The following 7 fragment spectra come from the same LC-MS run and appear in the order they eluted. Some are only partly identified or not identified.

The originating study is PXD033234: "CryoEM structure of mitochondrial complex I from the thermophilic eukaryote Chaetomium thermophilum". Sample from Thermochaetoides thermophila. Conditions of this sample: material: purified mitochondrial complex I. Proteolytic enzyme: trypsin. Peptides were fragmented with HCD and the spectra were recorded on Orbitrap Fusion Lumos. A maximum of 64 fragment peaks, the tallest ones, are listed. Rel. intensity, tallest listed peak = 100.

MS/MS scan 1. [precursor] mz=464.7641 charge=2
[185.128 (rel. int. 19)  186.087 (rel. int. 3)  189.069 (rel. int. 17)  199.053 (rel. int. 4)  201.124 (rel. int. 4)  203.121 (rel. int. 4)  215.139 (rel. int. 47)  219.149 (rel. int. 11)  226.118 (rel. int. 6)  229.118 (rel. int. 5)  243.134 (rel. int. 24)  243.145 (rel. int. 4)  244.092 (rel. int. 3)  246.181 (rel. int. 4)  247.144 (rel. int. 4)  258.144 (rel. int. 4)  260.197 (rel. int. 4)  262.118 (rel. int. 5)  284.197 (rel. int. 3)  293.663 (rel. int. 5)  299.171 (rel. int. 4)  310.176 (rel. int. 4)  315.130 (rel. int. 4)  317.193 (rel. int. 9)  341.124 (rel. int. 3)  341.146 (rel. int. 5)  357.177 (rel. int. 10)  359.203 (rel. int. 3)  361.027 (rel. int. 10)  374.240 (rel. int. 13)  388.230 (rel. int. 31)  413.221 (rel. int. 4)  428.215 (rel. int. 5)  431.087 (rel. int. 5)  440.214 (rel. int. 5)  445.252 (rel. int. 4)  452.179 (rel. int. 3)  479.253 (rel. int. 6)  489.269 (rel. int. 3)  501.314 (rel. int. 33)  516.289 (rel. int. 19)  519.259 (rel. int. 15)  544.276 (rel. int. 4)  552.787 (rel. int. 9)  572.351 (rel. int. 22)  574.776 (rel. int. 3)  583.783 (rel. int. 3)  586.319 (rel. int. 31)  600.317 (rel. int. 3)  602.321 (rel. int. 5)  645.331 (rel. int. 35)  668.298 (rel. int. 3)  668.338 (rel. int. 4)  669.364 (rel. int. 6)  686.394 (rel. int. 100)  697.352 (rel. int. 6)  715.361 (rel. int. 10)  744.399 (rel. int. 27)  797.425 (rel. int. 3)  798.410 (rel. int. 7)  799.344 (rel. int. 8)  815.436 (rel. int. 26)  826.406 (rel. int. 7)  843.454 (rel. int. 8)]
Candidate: LENALAAAR (0.99)
Fragment assignments: 317.19 is y3, 388.23 is y4, 501.31 is y5, 572.35 is y6, 686.39 is y7, 815.44 is y8, 243.13 is b2, 357.18 is b3, 428.22 is b4, 669.36 is y7-NH3, 797.43 is y8-H2O, 798.41 is y8-NH3, 215.14 is a2, 185.13 is int(AL), 186.09 is int(NA), 244.09 is int(EN), 299.17 is int(NAL), 315.13 is int(ENA)

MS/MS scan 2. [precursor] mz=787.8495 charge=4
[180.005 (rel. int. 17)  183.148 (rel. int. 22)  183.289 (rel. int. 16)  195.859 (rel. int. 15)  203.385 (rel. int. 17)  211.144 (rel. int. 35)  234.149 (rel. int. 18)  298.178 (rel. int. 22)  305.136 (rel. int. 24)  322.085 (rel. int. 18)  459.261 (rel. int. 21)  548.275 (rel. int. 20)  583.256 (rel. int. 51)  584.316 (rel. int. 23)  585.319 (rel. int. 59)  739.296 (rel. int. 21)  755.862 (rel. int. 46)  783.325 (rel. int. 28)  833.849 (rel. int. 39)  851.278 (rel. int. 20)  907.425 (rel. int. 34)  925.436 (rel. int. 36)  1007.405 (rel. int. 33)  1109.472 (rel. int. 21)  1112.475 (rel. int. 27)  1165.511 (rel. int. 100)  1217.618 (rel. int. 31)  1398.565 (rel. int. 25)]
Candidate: GQHPTTTTTPLSMETGNNDPDDDKEQYR (0.60)
Fragment assignments: 1165.51 is y9, 583.26 is y9^2, 783.33 is y13^2, 833.85 is y14^2, 1007.41 is y17^2, 1112.48 is y19^2, 925.44 is b9, 305.14 is b3-H2O, 907.43 is b9-H2O, 183.15 is int(PL-CO), 211.14 is int(PL), 298.18 is int(PLS)

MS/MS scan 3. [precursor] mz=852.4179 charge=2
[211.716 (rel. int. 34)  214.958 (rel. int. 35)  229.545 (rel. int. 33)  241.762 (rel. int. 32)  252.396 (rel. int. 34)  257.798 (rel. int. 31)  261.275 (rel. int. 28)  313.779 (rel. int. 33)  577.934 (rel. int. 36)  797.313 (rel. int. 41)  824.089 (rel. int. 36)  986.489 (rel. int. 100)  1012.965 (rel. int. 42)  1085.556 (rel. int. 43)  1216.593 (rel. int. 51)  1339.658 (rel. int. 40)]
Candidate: TTGEVMVNEEATAPVR (0.60)
Fragment assignments: 986.49 is y9, 1085.56 is y10, 1216.59 is y11

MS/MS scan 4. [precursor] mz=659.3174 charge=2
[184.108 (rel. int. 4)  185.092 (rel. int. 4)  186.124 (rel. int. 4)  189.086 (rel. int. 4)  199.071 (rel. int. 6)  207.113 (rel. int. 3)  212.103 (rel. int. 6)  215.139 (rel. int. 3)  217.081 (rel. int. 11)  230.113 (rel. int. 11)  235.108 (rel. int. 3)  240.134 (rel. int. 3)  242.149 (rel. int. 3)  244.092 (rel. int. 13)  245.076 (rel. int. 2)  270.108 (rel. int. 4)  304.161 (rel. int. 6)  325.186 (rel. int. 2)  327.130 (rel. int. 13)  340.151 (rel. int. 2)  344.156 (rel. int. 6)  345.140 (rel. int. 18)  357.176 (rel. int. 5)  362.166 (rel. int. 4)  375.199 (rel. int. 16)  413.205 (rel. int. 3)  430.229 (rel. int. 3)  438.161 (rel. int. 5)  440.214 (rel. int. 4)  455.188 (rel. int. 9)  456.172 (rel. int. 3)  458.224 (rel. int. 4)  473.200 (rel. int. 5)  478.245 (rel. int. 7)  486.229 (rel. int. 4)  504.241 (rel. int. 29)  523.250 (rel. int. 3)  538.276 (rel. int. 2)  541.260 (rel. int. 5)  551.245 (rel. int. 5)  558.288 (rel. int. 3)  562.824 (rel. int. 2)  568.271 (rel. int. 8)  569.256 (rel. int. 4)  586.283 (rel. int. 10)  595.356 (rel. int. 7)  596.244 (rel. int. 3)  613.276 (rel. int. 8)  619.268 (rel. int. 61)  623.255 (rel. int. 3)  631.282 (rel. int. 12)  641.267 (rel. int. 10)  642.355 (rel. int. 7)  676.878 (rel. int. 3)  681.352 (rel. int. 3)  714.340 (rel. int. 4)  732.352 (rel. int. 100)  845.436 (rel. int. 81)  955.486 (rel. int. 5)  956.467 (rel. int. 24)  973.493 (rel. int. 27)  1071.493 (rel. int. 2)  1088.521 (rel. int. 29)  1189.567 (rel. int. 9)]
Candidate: GATDQLLDEAER (0.99)
Fragment assignments: 304.16 is y2, 375.20 is y3, 504.24 is y4, 619.27 is y5, 732.35 is y6, 845.44 is y7, 973.49 is y8, 1088.52 is y9, 1189.57 is y10, 230.11 is b3, 345.14 is b4, 473.20 is b5, 586.28 is b6, 486.23 is y4-H2O, 714.34 is y6-H2O, 955.49 is y8-H2O, 956.47 is y8-NH3, 478.25 is y8-H2O^2, 1071.49 is y9-NH3, 212.10 is b3-H2O, 327.13 is b4-H2O, 455.19 is b5-H2O, 456.17 is b5-NH3, 568.27 is b6-H2O, 569.26 is b6-NH3, 681.35 is b7-H2O, 558.29 is a6, 189.09 is int(TD-CO), 199.07 is int(TD-H2O), 217.08 is int(TD), 242.15 is int(QL), 244.09 is int(DQ), 245.08 is int(DE), 357.18 is int(DQL), 458.22 is int(TDQL)

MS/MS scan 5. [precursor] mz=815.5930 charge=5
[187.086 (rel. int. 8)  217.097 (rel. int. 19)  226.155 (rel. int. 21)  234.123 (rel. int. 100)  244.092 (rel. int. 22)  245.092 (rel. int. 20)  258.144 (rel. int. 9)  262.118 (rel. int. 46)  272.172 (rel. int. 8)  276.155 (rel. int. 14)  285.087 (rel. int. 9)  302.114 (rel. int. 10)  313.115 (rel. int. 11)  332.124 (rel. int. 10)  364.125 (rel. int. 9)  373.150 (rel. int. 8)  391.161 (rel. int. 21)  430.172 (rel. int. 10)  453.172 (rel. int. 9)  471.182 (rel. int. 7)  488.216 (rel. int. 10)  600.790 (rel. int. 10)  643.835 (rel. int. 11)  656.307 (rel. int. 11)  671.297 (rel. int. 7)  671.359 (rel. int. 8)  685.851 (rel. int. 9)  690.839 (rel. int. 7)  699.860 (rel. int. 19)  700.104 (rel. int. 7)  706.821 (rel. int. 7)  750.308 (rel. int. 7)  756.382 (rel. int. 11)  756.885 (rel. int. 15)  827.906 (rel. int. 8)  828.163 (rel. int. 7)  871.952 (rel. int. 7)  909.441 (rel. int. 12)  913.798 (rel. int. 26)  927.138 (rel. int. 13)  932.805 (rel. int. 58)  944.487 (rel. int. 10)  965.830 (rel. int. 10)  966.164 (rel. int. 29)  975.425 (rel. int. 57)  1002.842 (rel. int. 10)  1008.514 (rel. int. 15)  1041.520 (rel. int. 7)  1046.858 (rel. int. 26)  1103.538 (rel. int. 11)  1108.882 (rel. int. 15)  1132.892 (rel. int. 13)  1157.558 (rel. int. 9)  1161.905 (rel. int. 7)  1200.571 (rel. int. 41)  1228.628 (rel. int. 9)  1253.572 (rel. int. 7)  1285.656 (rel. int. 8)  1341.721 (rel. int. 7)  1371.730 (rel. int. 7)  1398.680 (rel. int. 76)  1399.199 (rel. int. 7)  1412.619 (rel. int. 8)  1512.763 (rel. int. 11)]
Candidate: NFEGGSSAWDQVGPGIDRTPDTFKLPTPKPEEQSEEK (0.90)
Fragment assignments: 276.16 is y2, 975.43 is y8, 488.22 is y8^2, 1200.57 is y10, 600.79 is y10^2, 1398.68 is y12, 756.38 is y13^2, 944.49 is y16^2, 913.80 is y24^3, 932.81 is y25^3, 965.83 is y26^3, 1008.51 is y27^3, 1046.86 is y28^3, 1108.88 is y29^3, 262.12 is b2, 391.16 is b3, 750.31 is b8, 258.14 is y2-H2O, 690.84 is y12-H2O^2, 1041.52 is y18-H2O^2, 245.09 is b2-NH3, 373.15 is b3-H2O, 430.17 is b4-H2O, 234.12 is a2, 226.16 is int(PK), 244.09 is int(DQ), 302.11 is int(WD), 756.89 is y13^2 isotope, 966.16 is y26^3 isotope

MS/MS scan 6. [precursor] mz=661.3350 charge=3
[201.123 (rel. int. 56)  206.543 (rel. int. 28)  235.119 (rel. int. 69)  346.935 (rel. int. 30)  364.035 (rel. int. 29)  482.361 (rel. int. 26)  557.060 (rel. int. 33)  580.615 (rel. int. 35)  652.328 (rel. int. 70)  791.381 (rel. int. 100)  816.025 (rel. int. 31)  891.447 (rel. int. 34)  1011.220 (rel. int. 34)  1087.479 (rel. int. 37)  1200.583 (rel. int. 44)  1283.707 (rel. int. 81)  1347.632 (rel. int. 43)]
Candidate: SLSIPHFLYADEVDFTK (0.90)
Fragment assignments: 1087.48 is y9, 1200.58 is y10, 1347.63 is y11, 791.38 is y13^2, 891.45 is y15^2, 201.12 is b2, 235.12 is int(PH)

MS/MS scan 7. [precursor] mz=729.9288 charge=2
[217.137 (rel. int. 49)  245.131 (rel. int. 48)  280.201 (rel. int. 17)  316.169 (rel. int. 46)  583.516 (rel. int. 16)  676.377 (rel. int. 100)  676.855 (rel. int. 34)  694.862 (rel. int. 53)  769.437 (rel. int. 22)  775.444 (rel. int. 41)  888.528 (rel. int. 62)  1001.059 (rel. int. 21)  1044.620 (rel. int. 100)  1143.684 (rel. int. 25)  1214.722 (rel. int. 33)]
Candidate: MIAVGVLVPLSFGR (0.90)
Fragment assignments: 676.38 is y6, 775.44 is y7, 888.53 is y8, 1044.62 is y10, 1143.68 is y11, 1214.72 is y12, 245.13 is b2, 316.17 is b3, 217.14 is a2